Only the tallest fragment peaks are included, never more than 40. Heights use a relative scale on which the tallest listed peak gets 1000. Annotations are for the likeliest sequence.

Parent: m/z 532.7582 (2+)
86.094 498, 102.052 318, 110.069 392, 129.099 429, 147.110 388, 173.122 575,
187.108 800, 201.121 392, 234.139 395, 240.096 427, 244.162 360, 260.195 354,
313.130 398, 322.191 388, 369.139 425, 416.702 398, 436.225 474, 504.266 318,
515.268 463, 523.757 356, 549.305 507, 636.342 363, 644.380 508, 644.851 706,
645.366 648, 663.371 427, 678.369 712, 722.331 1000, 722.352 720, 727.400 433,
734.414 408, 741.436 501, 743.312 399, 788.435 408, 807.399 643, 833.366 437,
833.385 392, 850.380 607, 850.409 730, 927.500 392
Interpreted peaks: {"y2 +FR": 322.191, "y3 +N": 436.225, "y4 +I": 549.305, "y5 +E": 678.369, "y6 +E": 807.399, "b6": 743.312, "b2-H2O": 240.096, "b3-H2O": 369.139, "precursor-H2O++": 523.757, "immonium L/I": 86.094}
Candidate peptides:
1. EQEEINFR | almost certain
Elemental formula: C45H69N13O17 | Calculated monoisotopic mass: 1063.4934 Da | Bond coverage: 5 of 7 | Measured neutral mass: 1063.502 Da | Order taken from the database: E1-Q2, F7-R8

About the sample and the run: Derived from Homo sapiens. Tryptic peptides from 4 µg cell lysate, injected onto 2 m monolithic silica C18 capillary column (100 µm i.d.), 8 h gradient at 500 nL/min, TripleTOF 5600. The sample: material: induced pluripotent stem cells; strain: 32R1-P32. Digestion of the proteins employed trypsin. The instrument was TripleTOF 5600.